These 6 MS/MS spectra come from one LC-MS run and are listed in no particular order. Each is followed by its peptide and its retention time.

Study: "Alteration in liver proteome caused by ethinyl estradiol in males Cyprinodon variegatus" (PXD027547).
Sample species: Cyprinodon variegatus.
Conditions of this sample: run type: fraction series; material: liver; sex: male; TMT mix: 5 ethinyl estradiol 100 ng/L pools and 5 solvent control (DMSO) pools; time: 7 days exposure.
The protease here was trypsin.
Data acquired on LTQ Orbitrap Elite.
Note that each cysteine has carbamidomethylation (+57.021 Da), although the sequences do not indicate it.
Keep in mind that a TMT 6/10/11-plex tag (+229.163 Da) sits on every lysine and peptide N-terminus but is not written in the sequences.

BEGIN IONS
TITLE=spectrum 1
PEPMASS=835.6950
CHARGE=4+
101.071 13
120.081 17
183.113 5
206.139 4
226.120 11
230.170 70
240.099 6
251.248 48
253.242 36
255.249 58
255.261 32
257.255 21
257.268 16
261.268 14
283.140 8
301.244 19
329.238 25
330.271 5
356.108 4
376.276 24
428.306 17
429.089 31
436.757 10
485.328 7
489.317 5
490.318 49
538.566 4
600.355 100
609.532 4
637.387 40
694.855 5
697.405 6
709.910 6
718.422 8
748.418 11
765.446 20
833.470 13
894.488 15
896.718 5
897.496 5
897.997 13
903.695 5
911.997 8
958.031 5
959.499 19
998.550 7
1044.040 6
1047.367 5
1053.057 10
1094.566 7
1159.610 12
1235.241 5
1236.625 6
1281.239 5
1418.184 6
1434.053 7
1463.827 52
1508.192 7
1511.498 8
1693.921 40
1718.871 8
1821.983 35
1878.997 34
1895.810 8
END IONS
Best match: VVGDPFDFKTEQGPQVDQEQFNK
ID confidence: confident, 99%
Other candidates: none close
Peak annotations:
ion	m/z
Imm-Q	101.07
Imm-F	120.08
int. PQ	226.12
whole tag	230.17
int. QGP	283.14
a1	301.24
b1	329.24
y1	376.28
b2	428.31
b3	485.33
y2	490.32
b4	600.36
y3	637.39
b5	697.41
y4-NH3	748.42
y4	765.45
y5	894.49
b7	959.50
b15-NH3++	1044.04
b17++	1159.61
b9	1463.83
b11	1693.92
b12	1821.98
b13	1879.00
RT (min): 139.3

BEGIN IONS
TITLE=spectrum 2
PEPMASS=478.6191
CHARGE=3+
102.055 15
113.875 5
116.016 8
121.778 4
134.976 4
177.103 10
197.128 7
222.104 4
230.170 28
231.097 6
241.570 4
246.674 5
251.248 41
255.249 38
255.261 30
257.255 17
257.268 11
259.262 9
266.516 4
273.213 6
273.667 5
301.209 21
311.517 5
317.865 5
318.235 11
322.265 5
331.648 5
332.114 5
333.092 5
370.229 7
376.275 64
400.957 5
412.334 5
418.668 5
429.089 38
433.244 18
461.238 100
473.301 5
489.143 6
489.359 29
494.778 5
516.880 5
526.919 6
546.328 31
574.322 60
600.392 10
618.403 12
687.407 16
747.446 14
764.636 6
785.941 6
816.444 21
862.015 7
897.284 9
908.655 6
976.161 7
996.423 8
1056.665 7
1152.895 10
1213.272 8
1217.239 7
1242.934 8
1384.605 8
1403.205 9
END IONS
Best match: ACLLEEIK
ID confidence: confident, 99%
Other candidates: none close
Peak annotations:
ion	m/z
Imm-E	102.06
whole tag	230.17
a1	273.21
b1	301.21
y1	376.28
a2	433.24
b2	461.24
y2	489.36
a3	546.33
b3	574.32
y3-H2O	600.39
y3	618.40
b4	687.41
y4	747.45
b5	816.44
RT (min): 124.3

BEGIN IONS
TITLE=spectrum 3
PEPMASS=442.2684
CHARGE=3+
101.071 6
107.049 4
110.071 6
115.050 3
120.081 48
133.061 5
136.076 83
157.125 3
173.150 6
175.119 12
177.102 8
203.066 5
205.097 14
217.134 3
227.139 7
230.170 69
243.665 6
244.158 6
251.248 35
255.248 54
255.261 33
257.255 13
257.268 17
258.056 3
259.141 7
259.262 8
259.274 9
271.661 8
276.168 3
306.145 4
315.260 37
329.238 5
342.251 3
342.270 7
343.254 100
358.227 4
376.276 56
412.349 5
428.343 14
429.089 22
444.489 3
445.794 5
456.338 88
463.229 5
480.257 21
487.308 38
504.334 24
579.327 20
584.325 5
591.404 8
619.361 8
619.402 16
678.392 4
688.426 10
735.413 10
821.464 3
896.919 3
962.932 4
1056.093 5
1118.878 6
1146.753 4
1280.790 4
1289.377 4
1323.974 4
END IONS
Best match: ILYSDQK
ID confidence: confident, 98%
Other candidates: none close
Peak annotations:
ion	m/z
Imm-Q	101.07
Imm-Y	136.08
int. SD	203.07
whole tag	230.17
y2-NH3++	244.16
a1	315.26
b1	343.25
y1	376.28
a2	428.34
b2	456.34
y2-NH3	487.31
y2	504.33
a3	591.40
y3	619.36
b3	619.40
b4-H2O	688.43
b5	821.46
RT (min): 91.5

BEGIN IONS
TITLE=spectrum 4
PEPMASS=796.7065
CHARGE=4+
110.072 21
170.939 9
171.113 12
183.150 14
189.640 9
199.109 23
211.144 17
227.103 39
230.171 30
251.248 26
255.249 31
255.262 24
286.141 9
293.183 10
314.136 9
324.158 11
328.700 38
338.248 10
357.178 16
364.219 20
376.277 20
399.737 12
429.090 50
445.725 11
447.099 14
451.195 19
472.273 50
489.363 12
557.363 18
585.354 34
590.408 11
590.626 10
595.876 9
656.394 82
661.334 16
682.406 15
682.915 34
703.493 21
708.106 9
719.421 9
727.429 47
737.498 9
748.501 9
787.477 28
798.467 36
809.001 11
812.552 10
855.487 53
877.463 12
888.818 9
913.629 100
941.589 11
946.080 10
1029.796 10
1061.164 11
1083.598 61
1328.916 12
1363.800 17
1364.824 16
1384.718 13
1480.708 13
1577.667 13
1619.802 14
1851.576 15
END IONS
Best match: GGQIAAAGLDVTTPEPLPTDHPLLTLK
ID confidence: confident, 99%
Other candidates: none close
Peak annotations:
ion	m/z
Imm-H	110.07
int. GL	171.11
int. PL-CO	183.15
int. TP	199.11
int. PL	211.14
int. PE	227.10
whole tag	230.17
int. GLD	286.14
int. PTD	314.14
int. PEP	324.16
int. AGLD	357.18
y1	376.28
int. PTDH	451.20
b3	472.27
y2	489.36
a4	557.36
b4	585.35
y3	590.41
b5	656.39
int. PLPTDH	661.33
y10++	682.41
y4	703.49
b6	727.43
y12++	787.48
b7	798.47
b8	855.49
y6	913.63
b10	1083.60
y10	1363.80
RT (min): 151.4

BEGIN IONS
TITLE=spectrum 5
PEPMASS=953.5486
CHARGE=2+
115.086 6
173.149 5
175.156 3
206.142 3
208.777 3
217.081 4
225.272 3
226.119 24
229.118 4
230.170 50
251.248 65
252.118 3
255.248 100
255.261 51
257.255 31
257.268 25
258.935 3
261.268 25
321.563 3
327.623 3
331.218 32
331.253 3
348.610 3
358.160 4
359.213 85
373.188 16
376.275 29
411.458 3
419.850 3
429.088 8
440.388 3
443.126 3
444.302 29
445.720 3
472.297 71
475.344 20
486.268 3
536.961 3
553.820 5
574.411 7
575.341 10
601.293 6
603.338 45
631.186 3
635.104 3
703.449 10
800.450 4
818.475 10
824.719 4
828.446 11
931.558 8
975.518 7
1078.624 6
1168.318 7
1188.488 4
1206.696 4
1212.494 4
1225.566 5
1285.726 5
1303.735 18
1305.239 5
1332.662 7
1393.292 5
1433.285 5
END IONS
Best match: EIMPQFLDEVVK
ID confidence: probable, 90%
Other candidates: none close
Peak annotations:
ion	m/z
int. PQ	226.12
int. LD	229.12
whole tag	230.17
a1	331.22
int. LDE	358.16
b1	359.21
int. PQF	373.19
y1	376.28
a2	444.30
b2	472.30
y2	475.34
int. PQFL	486.27
y3	574.41
a3	575.34
int. PQFLD	601.29
b3	603.34
y4	703.45
a5	800.45
y5	818.48
b5	828.45
y6	931.56
b6	975.52
y7	1078.62
y8	1206.70
y9-H2O	1285.73
y9	1303.74
b9	1332.66
RT (min): 164.7

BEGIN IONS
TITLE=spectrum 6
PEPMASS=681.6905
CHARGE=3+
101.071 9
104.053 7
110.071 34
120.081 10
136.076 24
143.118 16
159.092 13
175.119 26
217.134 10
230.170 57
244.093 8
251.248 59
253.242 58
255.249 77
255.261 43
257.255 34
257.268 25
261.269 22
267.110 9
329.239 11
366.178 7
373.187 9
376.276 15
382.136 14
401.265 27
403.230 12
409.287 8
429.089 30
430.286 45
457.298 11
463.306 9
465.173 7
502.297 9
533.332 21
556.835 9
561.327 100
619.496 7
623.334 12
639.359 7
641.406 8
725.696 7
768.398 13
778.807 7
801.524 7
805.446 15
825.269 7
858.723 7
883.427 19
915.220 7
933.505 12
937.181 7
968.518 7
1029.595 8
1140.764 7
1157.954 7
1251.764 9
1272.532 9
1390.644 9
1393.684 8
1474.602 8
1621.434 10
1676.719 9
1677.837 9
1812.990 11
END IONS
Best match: VTMPFQVQDEHVLDR
ID confidence: confident, 99%
Other candidates: none close
Peak annotations:
ion	m/z
Imm-Q	101.07
Imm-M	104.05
Imm-H	110.07
Imm-F	120.08
y1	175.12
whole tag	230.17
b1	329.24
int. EHV	366.18
int. PFQ	373.19
int. DEH	382.14
y3	403.23
b2	430.29
y4	502.30
a3	533.33
b3	561.33
y5	639.36
y6	768.40
b5	805.45
y7	883.43
b6	933.51
RT (min): 122.0